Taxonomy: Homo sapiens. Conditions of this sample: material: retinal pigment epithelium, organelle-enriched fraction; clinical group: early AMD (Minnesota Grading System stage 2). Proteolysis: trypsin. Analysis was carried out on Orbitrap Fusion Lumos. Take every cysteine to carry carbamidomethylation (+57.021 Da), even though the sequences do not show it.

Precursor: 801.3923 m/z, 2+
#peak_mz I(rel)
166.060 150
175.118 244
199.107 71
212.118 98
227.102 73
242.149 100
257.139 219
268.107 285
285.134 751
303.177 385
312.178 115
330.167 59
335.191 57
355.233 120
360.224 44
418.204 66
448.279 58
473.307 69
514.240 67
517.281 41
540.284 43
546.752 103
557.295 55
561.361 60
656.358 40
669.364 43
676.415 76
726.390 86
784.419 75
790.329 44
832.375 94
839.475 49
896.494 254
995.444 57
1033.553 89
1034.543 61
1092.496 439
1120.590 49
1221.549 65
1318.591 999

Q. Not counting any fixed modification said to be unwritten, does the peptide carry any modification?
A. No, nothing to report.

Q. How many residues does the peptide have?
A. The peptide is 14 residues long.

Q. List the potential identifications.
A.
1) YGFNSHGLSVVEHR: almost certain, 99%

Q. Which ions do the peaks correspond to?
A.
* 175.118 = y1
* 312.178 = y2
* 517.281 = y9^2
* 540.284 = y4
* 726.390 = y6
* 839.475 = y7
* 896.494 = y8
* 1033.553 = y9
* 1120.590 = y10

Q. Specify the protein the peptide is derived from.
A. Dihydroorotate dehydrogenase (quinone), mitochondrial (DHODH, Q02127), residues 146 to 159.

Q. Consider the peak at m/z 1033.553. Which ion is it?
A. The peak at m/z 1033.553 is assigned to y9, which represents the last 9 residues (HGLSVVEHR), charge 1+.

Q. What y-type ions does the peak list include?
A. y1, y2, y4, y6, y7, y8, y9 and y10.